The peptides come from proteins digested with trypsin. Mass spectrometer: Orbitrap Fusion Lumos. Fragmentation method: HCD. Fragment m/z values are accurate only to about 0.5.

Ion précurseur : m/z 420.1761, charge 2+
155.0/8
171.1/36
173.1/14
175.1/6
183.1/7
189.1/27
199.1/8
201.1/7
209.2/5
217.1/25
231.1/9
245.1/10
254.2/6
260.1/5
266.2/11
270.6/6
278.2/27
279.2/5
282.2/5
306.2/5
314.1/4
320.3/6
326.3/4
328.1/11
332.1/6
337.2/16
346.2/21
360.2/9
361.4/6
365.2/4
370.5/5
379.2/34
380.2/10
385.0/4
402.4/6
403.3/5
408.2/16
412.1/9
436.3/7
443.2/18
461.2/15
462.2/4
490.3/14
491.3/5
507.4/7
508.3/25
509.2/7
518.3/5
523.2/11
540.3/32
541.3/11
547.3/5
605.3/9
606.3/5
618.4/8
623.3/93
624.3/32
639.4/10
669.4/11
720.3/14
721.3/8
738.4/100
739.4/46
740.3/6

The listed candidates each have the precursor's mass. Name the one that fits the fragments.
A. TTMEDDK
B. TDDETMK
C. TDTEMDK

B. The matched b and y ions number 1 for A, 9 for B and 3 for C.

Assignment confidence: 0.99
Fragment matches:
189.1 → a2
199.1 → b2-H2O
217.1 → b2
278.2 → y2
314.1 → b3-H2O
332.1 → b3
379.2 → y3
380.2 → y3 13C
443.2 → b4-H2O
461.2 → b4
462.2 → b4 13C
490.3 → y4-H2O
508.3 → y4
509.2 → y4 13C
605.3 → y5-H2O
623.3 → y5
624.3 → y5 13C
720.3 → y6-H2O
738.4 → y6
739.4 → y6 13C